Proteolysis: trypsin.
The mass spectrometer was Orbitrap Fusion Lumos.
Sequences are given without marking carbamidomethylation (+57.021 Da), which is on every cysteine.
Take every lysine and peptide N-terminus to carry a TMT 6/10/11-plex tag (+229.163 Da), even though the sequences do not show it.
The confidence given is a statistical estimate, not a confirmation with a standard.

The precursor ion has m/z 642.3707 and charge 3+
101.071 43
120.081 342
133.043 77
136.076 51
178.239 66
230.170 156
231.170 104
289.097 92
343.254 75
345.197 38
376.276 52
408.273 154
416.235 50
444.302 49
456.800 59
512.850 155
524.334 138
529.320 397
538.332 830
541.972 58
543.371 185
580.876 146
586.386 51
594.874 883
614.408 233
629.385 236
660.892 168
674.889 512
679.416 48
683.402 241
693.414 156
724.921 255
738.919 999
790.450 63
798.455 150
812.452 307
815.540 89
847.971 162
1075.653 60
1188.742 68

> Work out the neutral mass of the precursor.
(m/z − 1.00728) × 3 = 1924.090 Da.

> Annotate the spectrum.
| m/z | ion |
|---|---|
| 231.170 | y2 +IV |
| 345.197 | b1 +D |
| 815.540 | b3 +KL |
| 408.273 | b3(2+) |
| 456.800 | b4(2+) +P |
| 1075.653 | b5 +Y |
| 538.332 | b5(2+) |
| 1188.742 | b6 +I |
| 594.874 | b6(2+) |
| 674.889 | b7(2+) +C |
| 738.919 | b8(2+) +Q |
| 812.452 | b9(2+) +F |
| 847.971 | b10(2+) +A |
| 289.097 | internal-CQ |
| 101.071 | immonium Q |
| 120.081 | immonium F |
| 133.043 | immonium C(cam) |
| 136.076 | immonium Y |
| 230.170 | intact tag |

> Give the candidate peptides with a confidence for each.
DKLPYICQFAIV
Posterior probability: 0.99

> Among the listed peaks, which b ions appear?
b1, b3, b4, b5, b6, b7, b8, b9 and b10.

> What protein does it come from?
C-type lectin domain family 3 member B (CLEC3B, A0ABI8ARZ4), residues 228 to 239.

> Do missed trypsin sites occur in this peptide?
Missed cleavages: 1; C-terminal to K2.